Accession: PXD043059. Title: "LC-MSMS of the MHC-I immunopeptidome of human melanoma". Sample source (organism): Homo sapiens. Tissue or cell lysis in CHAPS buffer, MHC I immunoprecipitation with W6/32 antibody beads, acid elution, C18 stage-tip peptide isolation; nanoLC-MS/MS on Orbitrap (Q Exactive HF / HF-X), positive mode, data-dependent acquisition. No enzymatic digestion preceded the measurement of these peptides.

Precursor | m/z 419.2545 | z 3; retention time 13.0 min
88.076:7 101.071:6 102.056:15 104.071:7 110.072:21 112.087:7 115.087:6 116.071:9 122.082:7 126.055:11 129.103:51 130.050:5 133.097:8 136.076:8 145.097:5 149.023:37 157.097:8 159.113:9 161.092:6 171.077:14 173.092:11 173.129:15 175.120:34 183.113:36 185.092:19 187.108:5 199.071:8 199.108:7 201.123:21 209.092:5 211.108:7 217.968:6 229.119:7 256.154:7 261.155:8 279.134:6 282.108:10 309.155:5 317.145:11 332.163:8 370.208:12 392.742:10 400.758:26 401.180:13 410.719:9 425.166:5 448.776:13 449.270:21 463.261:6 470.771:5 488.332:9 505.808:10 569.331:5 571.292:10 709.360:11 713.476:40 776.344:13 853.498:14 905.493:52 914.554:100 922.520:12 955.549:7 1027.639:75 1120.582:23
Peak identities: y1 (175.120) | y4 (488.332) | y6 (713.476) | y7^2+ (400.758) | y8 (914.554) | y9 (1027.639) | b2 (229.119) | y8-H2O^2+ (448.776) | y8-NH3^2+ (449.270) | y9-NH3^2+ (505.808) | b2-H2O (211.108) | a1 (102.056) | a2 (201.123) | int. SPKG (370.208) | imm R-NH3 (112.087)
Suggested sequence: EVINSPKGKKR
Confidence in the match: 0.99
Could also be: none found
Mods: none | Matched intensity: 40% | Bond coverage: 6 of 10 | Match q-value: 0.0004 | Protein: N-acetyltransferase ESCO1 (ESCO1, Q5FWF5) | Location: 196-206 | Organism: Homo sapiens | Stretches of unproven order: E1-V2, P6-K7, G8-K10